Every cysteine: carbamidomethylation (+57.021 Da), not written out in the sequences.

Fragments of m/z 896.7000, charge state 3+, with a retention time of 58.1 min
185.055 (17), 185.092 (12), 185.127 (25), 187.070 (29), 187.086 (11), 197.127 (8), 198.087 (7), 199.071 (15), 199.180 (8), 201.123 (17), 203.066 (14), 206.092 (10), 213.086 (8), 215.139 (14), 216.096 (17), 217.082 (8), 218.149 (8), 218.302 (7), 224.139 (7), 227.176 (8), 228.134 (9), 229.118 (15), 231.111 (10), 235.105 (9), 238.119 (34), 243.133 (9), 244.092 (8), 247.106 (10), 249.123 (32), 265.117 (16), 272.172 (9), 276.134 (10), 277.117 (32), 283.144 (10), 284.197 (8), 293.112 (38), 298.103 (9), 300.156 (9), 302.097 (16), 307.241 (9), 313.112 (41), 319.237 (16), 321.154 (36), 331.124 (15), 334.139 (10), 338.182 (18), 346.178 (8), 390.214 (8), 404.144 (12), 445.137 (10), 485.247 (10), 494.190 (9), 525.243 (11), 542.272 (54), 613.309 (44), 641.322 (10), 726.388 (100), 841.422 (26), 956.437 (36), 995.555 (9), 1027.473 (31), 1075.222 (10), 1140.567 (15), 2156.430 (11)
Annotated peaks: y2 +YR at 338.182; y3 +F at 485.247; y3^2+ at 243.133; y4 +G at 542.272; y5 +A at 613.309; y6 +L at 726.388; y7 +D at 841.422; y8 +D at 956.437; y9 +A at 1027.473; y10 +L at 1140.567; b2 +DS at 203.066; b3 +Q at 331.124; b4 +Y at 494.190; y2-NH3 at 321.154; y4-NH3 at 525.243; b2-H2O at 185.055; b3-H2O at 313.112; LA internal at 185.127; EG internal at 187.070; SQ-H2O internal at 198.087; SE-H2O internal at 199.071; DL-CO internal at 201.123; SQ internal at 216.096; SE internal at 217.082; DL internal at 229.118; EF-CO internal at 249.123; YE-CO internal at 265.117; AGF internal at 276.134; EF internal at 277.117; YE internal at 293.112; GEL internal at 300.156; ADD internal at 302.097; FEG internal at 334.139
Likeliest peptide: DSQYEMDSEFEGELADDLAGFYR as its M+1 isotope
Estimated probability: 0.90
Also possible: nothing close
Mods: none | Chemical formula: C116H163N27O45S | Calculated monoisotopic mass: 2686.1017 Da | Matched intensity: 71% | Neutral mass: 2687.078 Da (M+1 peak)

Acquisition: Sample source (organism): Homo sapiens. Sample details: material: urinary exosomes. Digestion protease: trypsin. Peptides were fragmented with HCD.